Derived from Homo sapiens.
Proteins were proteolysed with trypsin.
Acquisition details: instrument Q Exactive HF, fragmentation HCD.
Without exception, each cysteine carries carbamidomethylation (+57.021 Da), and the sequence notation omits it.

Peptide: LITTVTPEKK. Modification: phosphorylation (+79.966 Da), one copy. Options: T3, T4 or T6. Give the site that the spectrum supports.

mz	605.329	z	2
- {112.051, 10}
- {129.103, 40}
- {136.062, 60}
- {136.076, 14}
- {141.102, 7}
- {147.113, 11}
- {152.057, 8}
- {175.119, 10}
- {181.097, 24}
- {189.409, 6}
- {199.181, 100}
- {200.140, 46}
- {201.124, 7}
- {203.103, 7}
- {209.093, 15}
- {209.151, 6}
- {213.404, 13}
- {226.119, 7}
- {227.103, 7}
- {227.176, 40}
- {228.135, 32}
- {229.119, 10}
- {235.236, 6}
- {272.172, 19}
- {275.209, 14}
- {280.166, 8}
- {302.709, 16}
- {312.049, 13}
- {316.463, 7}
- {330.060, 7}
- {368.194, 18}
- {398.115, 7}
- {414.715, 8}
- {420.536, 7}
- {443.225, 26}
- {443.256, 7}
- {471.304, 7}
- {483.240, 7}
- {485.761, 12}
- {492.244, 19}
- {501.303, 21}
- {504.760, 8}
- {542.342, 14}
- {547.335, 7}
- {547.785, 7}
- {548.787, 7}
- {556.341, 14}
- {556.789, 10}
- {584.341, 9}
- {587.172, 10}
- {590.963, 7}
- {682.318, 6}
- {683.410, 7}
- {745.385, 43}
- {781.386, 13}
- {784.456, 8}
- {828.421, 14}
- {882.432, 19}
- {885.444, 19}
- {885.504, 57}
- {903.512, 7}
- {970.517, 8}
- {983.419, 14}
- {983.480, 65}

The assignment to T6 agrees with y5 at 682.318 and y6 at 781.386, while the assignment to T4 does not. T6 fits y5 at 682.318, y6 at 781.386 and y7 at 882.432; the alternative, T3, fails to. The position is T6, as in LITTVT(ph)PEKK.

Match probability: 99%
Assignments: 147.113 y1 | 275.209 y2 | 501.303 y4 | 682.318 y5 | 781.386 y6 | 882.432 y7 | 983.480 y8 | 492.244 y8²⁺ | 548.787 y9²⁺ | 227.176 b2 | 129.103 y1-H2O | 584.341 y5-H3PO4 | 683.410 y6-H3PO4 | 784.456 y7-H3PO4 | 885.504 y8-H3PO4 | 443.256 y8-H3PO4²⁺ | 483.240 y8-H2O²⁺ | 199.181 a2 | 556.341 prec-H3PO4²⁺